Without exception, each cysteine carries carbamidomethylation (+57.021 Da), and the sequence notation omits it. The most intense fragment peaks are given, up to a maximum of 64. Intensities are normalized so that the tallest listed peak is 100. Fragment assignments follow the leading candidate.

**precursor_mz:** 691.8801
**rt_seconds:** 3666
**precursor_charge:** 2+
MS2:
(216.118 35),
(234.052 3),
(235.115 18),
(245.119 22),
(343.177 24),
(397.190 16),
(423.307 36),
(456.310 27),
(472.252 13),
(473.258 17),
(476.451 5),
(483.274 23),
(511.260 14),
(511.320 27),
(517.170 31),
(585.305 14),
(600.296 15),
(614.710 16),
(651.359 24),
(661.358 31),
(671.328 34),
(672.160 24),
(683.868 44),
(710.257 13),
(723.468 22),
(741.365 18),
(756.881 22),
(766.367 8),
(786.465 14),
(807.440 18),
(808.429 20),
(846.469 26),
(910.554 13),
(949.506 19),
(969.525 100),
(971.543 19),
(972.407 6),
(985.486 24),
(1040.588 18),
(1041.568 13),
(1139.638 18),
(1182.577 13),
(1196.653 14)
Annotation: {"b3": 343.18, "b5": 511.26, "b8": 808.43, "y9": 969.53, "y10": 1040.59, "y11": 1139.64, "y12": 1196.65}
Candidates, best first:
1. WGVAPSPLETLGR (prob. 99%)
Modifications: none | Elemental formula: C63H99N17O18 | Intensity explained: 22% | Neutral mass: 1381.746 Da

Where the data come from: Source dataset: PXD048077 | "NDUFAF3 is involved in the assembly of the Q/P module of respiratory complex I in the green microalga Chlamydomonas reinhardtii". Taxonomy: Chlamydomonas reinhardtii. Recorded for this sample: material: purified mitochondria; extract: immunoprecipitation eluate. Protease used: trypsin. Tandem mass spectra were obtained on Q Exactive.